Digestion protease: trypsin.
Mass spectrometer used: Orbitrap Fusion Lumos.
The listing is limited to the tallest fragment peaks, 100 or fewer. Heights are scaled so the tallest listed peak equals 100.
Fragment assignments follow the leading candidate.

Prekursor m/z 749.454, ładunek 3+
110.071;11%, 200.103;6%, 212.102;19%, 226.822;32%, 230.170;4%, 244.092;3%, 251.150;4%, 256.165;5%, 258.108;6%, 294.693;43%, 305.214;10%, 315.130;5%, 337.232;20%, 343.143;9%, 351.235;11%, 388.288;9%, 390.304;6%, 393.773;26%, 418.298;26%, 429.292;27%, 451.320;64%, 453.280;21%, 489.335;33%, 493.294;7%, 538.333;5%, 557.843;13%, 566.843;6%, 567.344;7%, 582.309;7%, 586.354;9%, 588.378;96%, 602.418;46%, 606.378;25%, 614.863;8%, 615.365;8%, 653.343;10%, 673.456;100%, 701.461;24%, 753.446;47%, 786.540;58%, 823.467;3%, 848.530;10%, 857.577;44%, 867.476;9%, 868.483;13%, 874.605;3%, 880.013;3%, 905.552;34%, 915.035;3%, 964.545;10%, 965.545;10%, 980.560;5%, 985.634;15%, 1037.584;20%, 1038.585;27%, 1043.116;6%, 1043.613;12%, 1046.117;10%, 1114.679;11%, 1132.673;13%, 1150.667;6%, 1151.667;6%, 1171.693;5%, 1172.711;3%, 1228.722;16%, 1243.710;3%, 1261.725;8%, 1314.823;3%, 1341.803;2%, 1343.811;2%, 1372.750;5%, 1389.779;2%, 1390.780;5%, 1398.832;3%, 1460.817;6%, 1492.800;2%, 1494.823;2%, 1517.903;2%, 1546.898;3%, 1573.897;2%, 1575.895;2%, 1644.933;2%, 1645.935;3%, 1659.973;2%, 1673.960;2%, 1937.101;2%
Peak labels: 451.320 y1 | 588.378 y2 | 294.693 y2²⁺ | 701.461 y3 | 351.235 y3²⁺ | 848.530 y4 | 905.552 y5 | 453.280 y5²⁺ | 538.333 y7²⁺ | 1132.673 y8 | 566.843 y8²⁺ | 1261.725 y9 | 1389.779 y10 | 1460.817 y11 | 1573.897 y12 | 1644.933 y13 | 915.035 y15²⁺ | 418.298 b1 | 489.335 b2 | 602.418 b3 | 673.456 b4 | 786.540 b5 | 857.577 b6 | 985.634 b7 | 1114.679 b8 | 1171.693 b9 | 1228.722 b10 | 1341.803 b11 | 1398.832 b12 | 1243.710 y9-H2O | 1372.750 y10-NH3 | 390.304 a1 | 200.103 internal-AQ | 244.092 internal-EGG | 251.150 internal-IH | 256.165 internal-AIA | 258.108 internal-QE | 315.130 internal-QEG | 110.071 immonium H | 305.214 intact tag | 567.344 y8²⁺ M+1 | 1645.935 y13 M+1
Best match: [TMTpro]-LAIALAQEGGIGFIHK[TMTpro] (0.99)
Modifications: a TMTpro tag on the N-terminus and a TMTpro tag on K16
Chemical formula: C92[13C]14H174N22[15N]4O26
Monoisotopic mass: 2245.3444 Da
Explained intensity: 63%
Measured neutral mass: 2245.340 Da
Further peaks fit a co-eluting peptide: [TMTpro]-STIFPNMIGLTIAVHNGR [z=3] - 493.294 b2 | 582.309 y5 | 606.378 b3 | 653.343 y6 | 753.446 b4 | 867.476 y8 | 964.545 b6 | 980.560 y9 | 1037.584 y10 | 1150.667 y11 | 1492.800 y14